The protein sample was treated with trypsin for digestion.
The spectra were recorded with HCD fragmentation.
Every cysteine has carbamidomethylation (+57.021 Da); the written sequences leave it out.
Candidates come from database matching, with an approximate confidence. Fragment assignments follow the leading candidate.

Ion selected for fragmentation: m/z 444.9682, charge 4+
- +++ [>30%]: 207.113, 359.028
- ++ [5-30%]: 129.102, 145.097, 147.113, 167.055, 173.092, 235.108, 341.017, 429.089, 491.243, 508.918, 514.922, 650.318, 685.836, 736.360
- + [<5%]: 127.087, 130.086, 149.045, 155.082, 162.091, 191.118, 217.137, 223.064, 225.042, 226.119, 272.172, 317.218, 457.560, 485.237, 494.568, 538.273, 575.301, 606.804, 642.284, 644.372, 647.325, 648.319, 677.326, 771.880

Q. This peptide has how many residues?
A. It has 16 residues.

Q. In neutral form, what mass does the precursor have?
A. Taking the proton mass 1.00728 off the m/z and then multiplying by 4 gives 1775.844 Da.

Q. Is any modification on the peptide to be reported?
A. No, there is none to report.

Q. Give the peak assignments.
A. y1 147.113, y3 317.218, y5 575.301, y9 2+ 538.273, y10 2+ 606.804, y11 2+ 650.318, y12 2+ 685.836, y12 3+ 457.560, y13 2+ 736.360, y13 3+ 491.243, y14 2+ 771.880, y14 3+ 514.922, b2 235.108, y1-H2O 129.102, y1-NH3 130.086, y12-NH3 2+ 677.326, a2 207.113, internal AT-CO 145.097, internal AT-H2O 155.082, internal AT 173.092

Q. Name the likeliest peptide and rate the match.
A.
1) SFATASHRNTEEEGLK - high, 99%

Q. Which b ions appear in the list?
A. b2.

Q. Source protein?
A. Bcl-2-associated transcription factor 1 (BCLAF1, Q9NYF8), residues 422 to 437.